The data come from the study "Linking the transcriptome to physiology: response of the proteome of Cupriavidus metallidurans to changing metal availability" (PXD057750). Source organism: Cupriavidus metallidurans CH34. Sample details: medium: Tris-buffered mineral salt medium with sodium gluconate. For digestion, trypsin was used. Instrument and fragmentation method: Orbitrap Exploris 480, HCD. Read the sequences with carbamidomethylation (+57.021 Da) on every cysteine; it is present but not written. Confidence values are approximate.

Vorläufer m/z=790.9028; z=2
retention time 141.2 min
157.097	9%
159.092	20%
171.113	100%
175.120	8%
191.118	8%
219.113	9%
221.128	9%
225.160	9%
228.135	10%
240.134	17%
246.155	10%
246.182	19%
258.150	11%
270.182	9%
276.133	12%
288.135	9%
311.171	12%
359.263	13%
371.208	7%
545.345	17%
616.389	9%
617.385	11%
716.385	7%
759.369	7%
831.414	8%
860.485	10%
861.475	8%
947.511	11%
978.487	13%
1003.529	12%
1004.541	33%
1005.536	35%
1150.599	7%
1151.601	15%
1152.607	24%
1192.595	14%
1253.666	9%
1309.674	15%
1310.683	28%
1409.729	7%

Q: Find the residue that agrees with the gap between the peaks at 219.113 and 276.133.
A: The two peaks differ by 57.020; this matches glycine (G), residue mass 57.021.

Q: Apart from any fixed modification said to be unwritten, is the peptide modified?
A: No, nothing to report.

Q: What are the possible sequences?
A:
- FAGIDVFDIELDAR, probability 99%

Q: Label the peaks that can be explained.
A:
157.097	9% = unassigned
159.092	20% = unassigned
171.113	100% = unassigned
175.120	8% = y1
191.118	8% = a2
219.113	9% = b2
221.128	9% = unassigned
225.160	9% = unassigned
228.135	10% = unassigned
240.134	17% = unassigned
246.155	10% = y2
246.182	19% = unassigned
258.150	11% = unassigned
270.182	9% = unassigned
276.133	12% = b3
288.135	9% = unassigned
311.171	12% = unassigned
359.263	13% = unassigned
371.208	7% = b4-H2O
545.345	17% = unassigned
616.389	9% = unassigned
617.385	11% = unassigned
716.385	7% = y6
759.369	7% = unassigned
831.414	8% = y7
860.485	10% = unassigned
861.475	8% = unassigned
947.511	11% = unassigned
978.487	13% = b9
1003.529	12% = unassigned
1004.541	33% = unassigned
1005.536	35% = unassigned
1150.599	7% = unassigned
1151.601	15% = unassigned
1152.607	24% = unassigned
1192.595	14% = y10
1253.666	9% = unassigned
1309.674	15% = unassigned
1310.683	28% = unassigned
1409.729	7% = unassigned
Further peaks fit a co-eluting peptide: VAVGTFGSGWAWLVK (2+, m/z 789.43): 171.11 b2; 246.18 y2; 270.18 b3; 359.26 y3; 545.35 y4; 1003.53 y9; 1150.60 y10